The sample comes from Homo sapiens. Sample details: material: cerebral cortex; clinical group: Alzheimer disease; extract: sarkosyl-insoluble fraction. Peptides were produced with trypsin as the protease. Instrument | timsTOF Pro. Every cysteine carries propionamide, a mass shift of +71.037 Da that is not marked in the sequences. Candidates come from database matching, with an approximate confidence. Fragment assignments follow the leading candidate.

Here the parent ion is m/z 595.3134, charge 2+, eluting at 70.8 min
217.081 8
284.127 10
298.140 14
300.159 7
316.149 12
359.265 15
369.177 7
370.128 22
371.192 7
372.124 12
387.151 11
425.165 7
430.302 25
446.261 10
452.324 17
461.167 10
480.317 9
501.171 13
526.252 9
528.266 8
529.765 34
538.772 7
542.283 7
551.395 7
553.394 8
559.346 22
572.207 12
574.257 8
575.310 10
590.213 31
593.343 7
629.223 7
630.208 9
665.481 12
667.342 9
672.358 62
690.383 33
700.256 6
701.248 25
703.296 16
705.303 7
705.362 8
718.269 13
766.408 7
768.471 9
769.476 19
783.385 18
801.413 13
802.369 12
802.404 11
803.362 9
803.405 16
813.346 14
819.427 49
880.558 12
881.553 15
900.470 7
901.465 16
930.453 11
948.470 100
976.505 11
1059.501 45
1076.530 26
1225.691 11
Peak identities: 359.265 y(3)+ | 430.302 y(4)+ | 559.346 y(5)+ | 690.383 y(6)+ | 819.427 y(7)+ | 948.470 y(8)+ | 1076.530 y(9)+ | 538.772 y(9)++ | 371.192 b(3)+ | 801.413 y(7)-H2O+ | 802.404 y(7)-NH3+ | 930.453 y(8)-H2O+ | 1059.501 y(9)-NH3+ | 529.765 y(9)-H2O++ | 813.346 b(7)-H2O+ | 387.151 int QEE | 461.167 int EMEA
Proposed sequence: IQEEMEALVK
Assignment confidence: very strong
Molecular formula: C51H88N12O18S; Monoisotopic mass: 1188.6060 Da; Precursor error: +5.2 ppm; Explained intensity: 42%; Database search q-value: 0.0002; Observed mass: 1188.612 Da